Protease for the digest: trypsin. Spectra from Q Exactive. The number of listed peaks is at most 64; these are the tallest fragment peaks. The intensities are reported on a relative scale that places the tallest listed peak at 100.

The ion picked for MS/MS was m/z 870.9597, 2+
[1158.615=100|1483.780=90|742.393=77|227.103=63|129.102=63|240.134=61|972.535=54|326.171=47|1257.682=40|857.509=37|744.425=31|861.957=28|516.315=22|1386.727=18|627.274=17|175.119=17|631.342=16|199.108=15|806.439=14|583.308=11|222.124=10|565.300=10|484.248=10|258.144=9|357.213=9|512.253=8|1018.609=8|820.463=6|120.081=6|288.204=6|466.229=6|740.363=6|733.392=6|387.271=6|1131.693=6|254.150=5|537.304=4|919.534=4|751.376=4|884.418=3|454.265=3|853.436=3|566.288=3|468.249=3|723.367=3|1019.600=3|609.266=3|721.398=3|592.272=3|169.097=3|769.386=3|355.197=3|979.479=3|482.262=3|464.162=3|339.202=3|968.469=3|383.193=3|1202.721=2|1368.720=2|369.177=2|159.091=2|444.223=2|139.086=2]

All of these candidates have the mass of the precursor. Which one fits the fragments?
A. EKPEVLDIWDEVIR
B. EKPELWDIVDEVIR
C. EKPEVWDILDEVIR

C fits best. Looking at matched b and y ions, we get 15 for A, 13 for B and 19 for C.

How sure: very strong, 99%
Peak assignments: 1158.615 y9, 1483.780 y12, 742.393 y12(2+), 227.103 int. PE, 240.134 b2-H2O, 972.535 y8, 326.171 int. PEV, 1257.682 y10, 857.509 y7, 744.425 y6, 861.957 precursor-H2O(2+), 516.315 y4, 1386.727 y11, 627.274 int. PEVWD, 175.119 y1, 631.342 y5, 199.108 int. PE-CO, 806.439 y13(2+), 583.308 b5, 565.300 b5-H2O, 258.144 b2, 512.253 int. PEVW, 288.204 y2, 466.229 b4-H2O, 740.363 int. PEVWDI, 733.392 y12-H2O(2+), 387.271 y3, 751.376 b6-H2O, 884.418 b7, 454.265 int. KPEV, 769.386 b6, 355.197 b3, 979.479 b8-H2O, 1368.720 y11-H2O, 159.091 immonium W